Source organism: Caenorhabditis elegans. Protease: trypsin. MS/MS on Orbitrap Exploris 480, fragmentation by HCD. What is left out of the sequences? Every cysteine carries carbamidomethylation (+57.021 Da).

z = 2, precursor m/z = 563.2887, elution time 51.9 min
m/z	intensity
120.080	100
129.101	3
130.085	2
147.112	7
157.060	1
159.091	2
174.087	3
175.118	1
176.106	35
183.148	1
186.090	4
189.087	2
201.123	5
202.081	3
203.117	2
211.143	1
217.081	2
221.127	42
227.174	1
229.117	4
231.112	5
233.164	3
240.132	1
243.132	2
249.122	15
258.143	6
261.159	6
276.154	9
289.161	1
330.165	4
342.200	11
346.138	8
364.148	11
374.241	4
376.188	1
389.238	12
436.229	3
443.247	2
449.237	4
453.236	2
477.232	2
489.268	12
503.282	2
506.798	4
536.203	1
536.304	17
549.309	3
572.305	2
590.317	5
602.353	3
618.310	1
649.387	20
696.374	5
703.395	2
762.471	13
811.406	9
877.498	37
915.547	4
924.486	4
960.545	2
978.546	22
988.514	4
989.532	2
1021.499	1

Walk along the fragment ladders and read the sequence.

The uncharged mass of the precursor at m/z 563.2887 (2+) is 1124.563 Da.

The y ladder begins at 19.018 (water plus a proton) and is read from the C-terminus:
y1 175.118: +156.100 = R
y2 289.161: +114.043 = N
y3 436.229: +147.068 = F
y4 549.309: +113.080 = L/I
y5 696.374: +147.065 = F
y6 811.406: +115.032 = D
y7 924.486: +113.080 = L/I
Step from the last y ion to MH+: 201.08 = maybe N + S; order not shown

Together the steps give (201.08 Da)LDFLFNR, with each open stretch written as its mass. Read L as L or I.

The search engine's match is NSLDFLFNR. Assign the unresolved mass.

- NS: calculated 201.075, observed 201.08
Its calculated mass is 1124.561 Da, and the precursor gives 1124.563.

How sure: 99%
Fragment ions: [(120.080, "Imm-F"), (174.087, "a(2)+"), (175.118, "y(1)+"), (202.081, "b(2)+"), (289.161, "y(2)+"), (436.229, "y(3)+"), (489.268, "int(LDFL)"), (549.309, "y(4)+"), (696.374, "y(5)+"), (811.406, "y(6)+"), (924.486, "y(7)+")]